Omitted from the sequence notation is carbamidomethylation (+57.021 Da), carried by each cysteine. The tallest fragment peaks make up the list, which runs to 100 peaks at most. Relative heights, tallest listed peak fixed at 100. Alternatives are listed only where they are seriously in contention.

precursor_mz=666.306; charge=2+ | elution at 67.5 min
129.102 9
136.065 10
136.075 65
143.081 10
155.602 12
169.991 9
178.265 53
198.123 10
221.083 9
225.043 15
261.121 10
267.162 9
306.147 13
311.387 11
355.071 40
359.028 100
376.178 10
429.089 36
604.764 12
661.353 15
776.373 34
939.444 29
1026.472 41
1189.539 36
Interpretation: (carb)-VYSYDNAGIMR, 80%
Observed mass: 1330.597 Da
Labelled peaks: Y immonium at 136.075, b9 at 1026.472, y10 at 1189.539, y7 at 776.373, y8 at 939.444, y6 at 661.353, b2 at 306.147, b1 at 143.081

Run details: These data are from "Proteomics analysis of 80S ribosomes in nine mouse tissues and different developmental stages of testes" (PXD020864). Species of origin: Mus musculus. Sample conditions: material: testis; time: adult; extract: 80S ribosome (monosome) proteins. Digestion enzyme: trypsin. Acquired on Orbitrap Fusion Lumos with HCD.